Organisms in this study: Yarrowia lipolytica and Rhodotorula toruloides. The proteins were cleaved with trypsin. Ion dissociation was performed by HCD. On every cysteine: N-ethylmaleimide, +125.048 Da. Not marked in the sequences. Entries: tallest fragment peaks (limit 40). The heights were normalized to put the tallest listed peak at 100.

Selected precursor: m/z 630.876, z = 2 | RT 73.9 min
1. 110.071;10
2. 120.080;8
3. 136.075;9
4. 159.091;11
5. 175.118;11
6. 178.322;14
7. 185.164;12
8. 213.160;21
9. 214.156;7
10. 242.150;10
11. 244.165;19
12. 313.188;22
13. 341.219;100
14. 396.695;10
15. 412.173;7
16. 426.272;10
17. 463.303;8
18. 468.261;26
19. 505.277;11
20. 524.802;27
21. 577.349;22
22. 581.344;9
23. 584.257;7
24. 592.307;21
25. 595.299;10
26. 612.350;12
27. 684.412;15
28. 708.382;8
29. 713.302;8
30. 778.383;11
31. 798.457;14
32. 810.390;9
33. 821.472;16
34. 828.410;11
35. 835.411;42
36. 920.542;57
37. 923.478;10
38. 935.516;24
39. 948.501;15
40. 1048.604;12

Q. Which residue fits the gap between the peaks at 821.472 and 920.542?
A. The two peaks differ by 99.070; this matches valine (V), residue mass 99.068.

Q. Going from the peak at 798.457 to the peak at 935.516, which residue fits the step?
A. Subtraction gives 137.059, which matches the residue mass of histidine (H) (137.059).

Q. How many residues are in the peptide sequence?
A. Number of residues: 11.

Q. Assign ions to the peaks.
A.
244.17 y2 +PK
341.22 y3 +P
684.41 y6 +PFV
798.46 y7 +N
935.52 y8 +H
468.26 y8++
1048.60 y9 +I
524.80 y9++
581.34 y10++ +L
213.16 b2 +VL
463.30 b4 +IH
577.35 b5 +N
821.47 b7 +PF
920.54 b8 +V
185.16 a2
110.07 immonium H
120.08 immonium F

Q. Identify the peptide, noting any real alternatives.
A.
1) VLIHNPFVPPK [firm]

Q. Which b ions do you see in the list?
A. b2, b4, b5, b7 and b8.

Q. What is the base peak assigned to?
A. Assignment for m/z 341.219: y3, i.e. the last 3 residues (PPK), charge 1+.